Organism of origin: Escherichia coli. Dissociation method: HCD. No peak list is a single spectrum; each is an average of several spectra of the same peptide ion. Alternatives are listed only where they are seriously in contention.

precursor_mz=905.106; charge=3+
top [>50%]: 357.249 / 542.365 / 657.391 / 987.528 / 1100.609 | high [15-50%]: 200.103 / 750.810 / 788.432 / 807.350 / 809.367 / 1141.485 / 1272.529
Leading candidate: AQAAHQMATC(+57.02)AMNNILAQMN(+0.98)GKPLK
Confidence: fairly confident
Formula: C112H189N35O35S4
Calculated monoisotopic mass: 2712.2968 Da
Share of listed intensity explained: 100%
Taxon: Escherichia coli
Residues whose order the peaks leave open: A1-Q2, A3-A8, T9-A11, A17-Q18, G21-K22, P23-K25
Fragment annotation: 1100.609 -> y10, 987.528 -> y9, 357.249 -> y3, 657.391 -> y6, 542.365 -> y5, 1141.485 -> b11, 807.350 -> b15²⁺, 750.810 -> b14²⁺, 788.432 -> y7, 809.367 -> b8, 1272.529 -> b12, 200.103 -> b2